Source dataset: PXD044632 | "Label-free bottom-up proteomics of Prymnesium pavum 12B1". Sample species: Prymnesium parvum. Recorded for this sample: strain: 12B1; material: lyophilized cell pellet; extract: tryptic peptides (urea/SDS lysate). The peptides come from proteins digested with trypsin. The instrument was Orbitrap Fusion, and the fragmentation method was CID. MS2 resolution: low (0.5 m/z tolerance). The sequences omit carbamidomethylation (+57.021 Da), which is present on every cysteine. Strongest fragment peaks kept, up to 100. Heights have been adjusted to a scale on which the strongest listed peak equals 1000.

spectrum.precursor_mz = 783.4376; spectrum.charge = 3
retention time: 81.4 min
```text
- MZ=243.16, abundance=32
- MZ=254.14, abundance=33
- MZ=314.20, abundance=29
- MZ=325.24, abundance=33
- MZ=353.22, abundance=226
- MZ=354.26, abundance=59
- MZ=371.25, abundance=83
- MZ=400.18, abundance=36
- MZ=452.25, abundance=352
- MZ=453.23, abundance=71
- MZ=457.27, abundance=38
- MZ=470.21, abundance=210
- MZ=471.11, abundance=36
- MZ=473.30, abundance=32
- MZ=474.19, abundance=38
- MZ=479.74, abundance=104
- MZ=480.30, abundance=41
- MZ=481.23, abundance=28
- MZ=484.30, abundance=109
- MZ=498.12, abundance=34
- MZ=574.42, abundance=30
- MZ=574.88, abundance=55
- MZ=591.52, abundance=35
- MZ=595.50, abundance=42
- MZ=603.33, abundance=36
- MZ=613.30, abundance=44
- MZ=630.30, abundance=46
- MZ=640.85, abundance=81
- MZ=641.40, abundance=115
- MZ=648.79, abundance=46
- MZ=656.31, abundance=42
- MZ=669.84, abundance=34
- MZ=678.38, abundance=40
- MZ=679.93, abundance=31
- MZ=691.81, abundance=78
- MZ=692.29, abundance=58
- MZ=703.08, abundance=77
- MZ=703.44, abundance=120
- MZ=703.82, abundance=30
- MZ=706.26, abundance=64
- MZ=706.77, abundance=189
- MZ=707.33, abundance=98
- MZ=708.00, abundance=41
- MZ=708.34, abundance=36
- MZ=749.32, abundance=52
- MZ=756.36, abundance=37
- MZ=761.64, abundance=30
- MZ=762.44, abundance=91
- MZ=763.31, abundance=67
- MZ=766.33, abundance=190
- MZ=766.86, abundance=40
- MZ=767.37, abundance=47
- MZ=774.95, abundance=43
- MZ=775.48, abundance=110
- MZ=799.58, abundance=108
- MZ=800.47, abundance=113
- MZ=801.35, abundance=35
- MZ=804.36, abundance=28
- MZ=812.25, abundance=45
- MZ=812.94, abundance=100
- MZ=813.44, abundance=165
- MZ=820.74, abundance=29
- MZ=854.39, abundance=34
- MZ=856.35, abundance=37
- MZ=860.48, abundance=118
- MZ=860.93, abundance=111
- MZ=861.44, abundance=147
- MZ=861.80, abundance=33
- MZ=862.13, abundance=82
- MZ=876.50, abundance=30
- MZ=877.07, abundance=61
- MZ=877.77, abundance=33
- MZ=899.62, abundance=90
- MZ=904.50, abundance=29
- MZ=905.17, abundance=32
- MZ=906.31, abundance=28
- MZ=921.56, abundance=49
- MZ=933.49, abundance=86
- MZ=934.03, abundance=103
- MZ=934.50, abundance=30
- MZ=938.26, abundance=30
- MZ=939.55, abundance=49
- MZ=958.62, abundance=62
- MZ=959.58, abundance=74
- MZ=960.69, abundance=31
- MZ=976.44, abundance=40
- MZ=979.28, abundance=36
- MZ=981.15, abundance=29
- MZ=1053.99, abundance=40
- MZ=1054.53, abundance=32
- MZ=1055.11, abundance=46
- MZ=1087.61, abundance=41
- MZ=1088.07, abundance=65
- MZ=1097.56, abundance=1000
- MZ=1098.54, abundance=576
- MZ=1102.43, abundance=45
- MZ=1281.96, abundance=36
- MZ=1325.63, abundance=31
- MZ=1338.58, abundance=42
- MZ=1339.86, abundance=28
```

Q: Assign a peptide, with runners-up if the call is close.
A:
- IEAGIIKPGDEVDIVGIRPTQK | 95%

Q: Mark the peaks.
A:
b2 243.16
b3 314.20
b4-H2O 353.22
b4-H2O iso1 354.26
b4 371.25
y12 3+ 452.25
y4 473.30
b5 484.30
b15 2+ 775.48
y7 799.58
b17 2+ 860.48
b9-H2O 861.44
y16 2+ 876.50
y17 2+ 933.49

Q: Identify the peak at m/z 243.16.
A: m/z 243.16: b2, the first 2 residues (IE), charge 1+.